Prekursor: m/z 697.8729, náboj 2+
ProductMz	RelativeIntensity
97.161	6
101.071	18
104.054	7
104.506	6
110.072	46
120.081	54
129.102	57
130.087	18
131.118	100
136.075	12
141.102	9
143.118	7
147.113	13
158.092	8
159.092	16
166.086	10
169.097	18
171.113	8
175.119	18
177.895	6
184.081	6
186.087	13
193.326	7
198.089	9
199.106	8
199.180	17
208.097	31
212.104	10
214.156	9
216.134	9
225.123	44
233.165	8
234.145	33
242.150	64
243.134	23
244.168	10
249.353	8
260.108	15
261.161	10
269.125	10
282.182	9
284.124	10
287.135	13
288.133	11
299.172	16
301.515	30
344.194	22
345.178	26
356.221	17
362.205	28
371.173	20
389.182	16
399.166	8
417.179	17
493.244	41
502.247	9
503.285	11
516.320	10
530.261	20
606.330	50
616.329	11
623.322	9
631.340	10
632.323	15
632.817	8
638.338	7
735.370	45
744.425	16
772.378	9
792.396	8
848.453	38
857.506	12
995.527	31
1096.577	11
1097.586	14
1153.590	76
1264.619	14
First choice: IQGTFLELMQSK (confidence 99%)
Molecular formula: C62H103N15O19S | Monoisotopic mass: 1393.7275 Da | Error: +2.7 ppm | Intensity explained: 61% | Bond coverage: 10 of 11 | Species: Streptomyces peucetius | Observed mass: 1393.731 Da | Order not shown by the fragments: I1-Q2
Matched peaks:
ion	m/z
imm(Q)	101.071
imm(M)	104.054
imm(F)	120.081
y1-H2O	129.102
y1-NH3	130.087
y1	147.113
int. QG-CO	158.092
int. QG	186.087
a2	214.156
y2-H2O	216.134
b2-NH3	225.123
int. FL-CO	233.165
y2	234.145
b2	242.150
int. LE	243.134
int. MQ	260.108
int. FL	261.161
int. QGT-H2O	269.125
int. QGT	287.135
b3	299.172
y3-H2O	344.194
y3-NH3	345.178
int. LEL	356.221
y3	362.205
y4	493.244
int. FLEL	503.285
b5-NH3	530.261
y5	606.330
y11-H2O++	632.323
y11-NH3++	632.817
y6	735.370
y7	848.453
y8	995.527
y9	1096.577
y9 iso1	1097.586
y10	1153.590
y11-NH3	1264.619

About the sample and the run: Sample species: Streptomyces peucetius subsp. caesius. Cleavage enzyme: trypsin. These are HCD spectra acquired on Q Exactive HF.